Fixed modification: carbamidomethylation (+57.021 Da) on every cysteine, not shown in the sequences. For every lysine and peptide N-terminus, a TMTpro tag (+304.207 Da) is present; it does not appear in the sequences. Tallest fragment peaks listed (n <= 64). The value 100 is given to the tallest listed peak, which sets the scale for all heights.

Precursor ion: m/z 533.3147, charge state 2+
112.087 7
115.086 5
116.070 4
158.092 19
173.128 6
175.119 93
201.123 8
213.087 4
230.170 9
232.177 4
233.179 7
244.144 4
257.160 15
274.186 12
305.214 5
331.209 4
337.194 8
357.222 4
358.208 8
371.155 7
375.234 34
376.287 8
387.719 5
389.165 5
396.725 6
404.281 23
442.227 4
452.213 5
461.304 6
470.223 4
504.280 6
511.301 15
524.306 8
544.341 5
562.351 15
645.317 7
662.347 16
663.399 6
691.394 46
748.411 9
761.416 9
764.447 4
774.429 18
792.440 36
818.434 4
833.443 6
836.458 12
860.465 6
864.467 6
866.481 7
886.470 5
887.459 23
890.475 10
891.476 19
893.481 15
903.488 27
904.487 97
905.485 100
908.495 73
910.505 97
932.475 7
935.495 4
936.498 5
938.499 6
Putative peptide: VGTETVR [99%]
Modifications: only the fixed ones; Molecular formula: C39[13C]7H81N11[15N]2O15; Intensity explained: 38%; Cleavages seen: 6 of 6; From protein: Phosphoribosylformylglycinamidine synthase (PFAS, O15067); Position in protein: 812-818
Labelled peaks:
ion	m/z
R-NH3 immonium	112.087
y1-NH3	158.092
y1	175.119
y2-NH3	257.160
y2	274.186
tag ion	305.214
y3-H2O	357.222
y3-NH3	358.208
y3	375.234
a1	376.287
int GTET	389.165
b1	404.281
b2	461.304
y4	504.280
precursor-H2O 2+	524.306
b3-H2O	544.341
b3	562.351
y6-NH3	645.317
y6	662.347
a4	663.399
b4	691.394
a5	764.447
b5-H2O	774.429
b5	792.440

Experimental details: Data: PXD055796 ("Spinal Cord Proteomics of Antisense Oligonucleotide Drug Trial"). Organism of origin: Homo sapiens. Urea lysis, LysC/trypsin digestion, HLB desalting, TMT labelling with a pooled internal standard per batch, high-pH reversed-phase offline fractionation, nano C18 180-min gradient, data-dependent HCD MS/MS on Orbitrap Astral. Digested with trypsin. Fragmentation by HCD; spectra measured on Orbitrap Astral.